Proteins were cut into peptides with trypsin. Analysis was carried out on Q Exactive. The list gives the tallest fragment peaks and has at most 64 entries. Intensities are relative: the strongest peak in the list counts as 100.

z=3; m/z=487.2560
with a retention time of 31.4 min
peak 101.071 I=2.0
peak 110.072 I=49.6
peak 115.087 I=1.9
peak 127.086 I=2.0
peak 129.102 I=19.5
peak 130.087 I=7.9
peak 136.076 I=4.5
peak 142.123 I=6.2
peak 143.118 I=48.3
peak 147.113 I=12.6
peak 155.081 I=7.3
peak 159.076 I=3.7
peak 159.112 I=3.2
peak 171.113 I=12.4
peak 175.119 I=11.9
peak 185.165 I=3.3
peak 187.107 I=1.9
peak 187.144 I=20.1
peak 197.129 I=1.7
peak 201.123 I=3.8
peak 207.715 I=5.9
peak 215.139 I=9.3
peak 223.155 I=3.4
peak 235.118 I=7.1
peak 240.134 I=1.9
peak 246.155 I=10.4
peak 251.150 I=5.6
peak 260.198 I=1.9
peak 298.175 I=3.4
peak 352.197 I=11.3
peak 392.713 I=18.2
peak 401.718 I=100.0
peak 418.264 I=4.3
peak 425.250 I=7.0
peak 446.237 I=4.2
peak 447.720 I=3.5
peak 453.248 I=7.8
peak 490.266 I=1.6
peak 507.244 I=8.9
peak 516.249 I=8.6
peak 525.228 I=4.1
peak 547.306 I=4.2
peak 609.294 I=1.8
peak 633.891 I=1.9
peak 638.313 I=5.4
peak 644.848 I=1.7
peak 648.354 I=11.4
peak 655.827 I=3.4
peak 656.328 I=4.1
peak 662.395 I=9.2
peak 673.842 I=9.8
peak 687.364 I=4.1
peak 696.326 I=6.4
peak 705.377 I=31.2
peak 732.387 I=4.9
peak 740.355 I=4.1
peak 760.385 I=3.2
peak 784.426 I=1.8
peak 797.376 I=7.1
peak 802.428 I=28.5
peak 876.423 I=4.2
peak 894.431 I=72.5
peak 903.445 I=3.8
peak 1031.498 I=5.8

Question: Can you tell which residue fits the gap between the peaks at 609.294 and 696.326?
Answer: Taking the difference yields 87.032, in agreement with serine (S), residue mass 87.032.

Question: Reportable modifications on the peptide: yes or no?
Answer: No, none to report.

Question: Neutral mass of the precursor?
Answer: 1458.746 Da; that is (m/z − 1.00728) times 3.

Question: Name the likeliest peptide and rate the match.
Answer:
1. ITTLHPTSYAEAR (99%)

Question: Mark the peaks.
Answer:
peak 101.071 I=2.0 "?"
peak 110.072 I=49.6 "imm H"
peak 115.087 I=1.9 "?"
peak 127.086 I=2.0 "?"
peak 129.102 I=19.5 "?"
peak 130.087 I=7.9 "?"
peak 136.076 I=4.5 "imm Y"
peak 142.123 I=6.2 "?"
peak 143.118 I=48.3 "?"
peak 147.113 I=12.6 "?"
peak 155.081 I=7.3 "?"
peak 159.076 I=3.7 "?"
peak 159.112 I=3.2 "?"
peak 171.113 I=12.4 "?"
peak 175.119 I=11.9 "y1"
peak 185.165 I=3.3 "?"
peak 187.107 I=1.9 "?"
peak 187.144 I=20.1 "a2"
peak 197.129 I=1.7 "b2-H2O"
peak 201.123 I=3.8 "?"
peak 207.715 I=5.9 "?"
peak 215.139 I=9.3 "b2"
peak 223.155 I=3.4 "?"
peak 235.118 I=7.1 "?"
peak 240.134 I=1.9 "?"
peak 246.155 I=10.4 "y2"
peak 251.150 I=5.6 "?"
peak 260.198 I=1.9 "?"
peak 298.175 I=3.4 "b3-H2O"
peak 352.197 I=11.3 "internal TLH"
peak 392.713 I=18.2 "?"
peak 401.718 I=100.0 "?"
peak 418.264 I=4.3 "?"
peak 425.250 I=7.0 "?"
peak 446.237 I=4.2 "y4"
peak 447.720 I=3.5 "y8++"
peak 453.248 I=7.8 "internal TTLH"
peak 490.266 I=1.6 "?"
peak 507.244 I=8.9 "y9-H2O++"
peak 516.249 I=8.6 "y9++"
peak 525.228 I=4.1 "?"
peak 547.306 I=4.2 "?"
peak 609.294 I=1.8 "y5"
peak 633.891 I=1.9 "?"
peak 638.313 I=5.4 "?"
peak 644.848 I=1.7 "?"
peak 648.354 I=11.4 "?"
peak 655.827 I=3.4 "?"
peak 656.328 I=4.1 "?"
peak 662.395 I=9.2 "?"
peak 673.842 I=9.8 "y12++"
peak 687.364 I=4.1 "?"
peak 696.326 I=6.4 "y6"
peak 705.377 I=31.2 "?"
peak 732.387 I=4.9 "?"
peak 740.355 I=4.1 "?"
peak 760.385 I=3.2 "?"
peak 784.426 I=1.8 "?"
peak 797.376 I=7.1 "y7"
peak 802.428 I=28.5 "?"
peak 876.423 I=4.2 "y8-H2O"
peak 894.431 I=72.5 "y8"
peak 903.445 I=3.8 "?"
peak 1031.498 I=5.8 "y9"
Probable second peptide in the scan: GLPGTEGTLK/2 at m/z 486.77, with y1 147.113, b2 171.113, y2 260.198, y4 418.264, y5 547.306, y6 648.354, y7 705.377, y8 802.428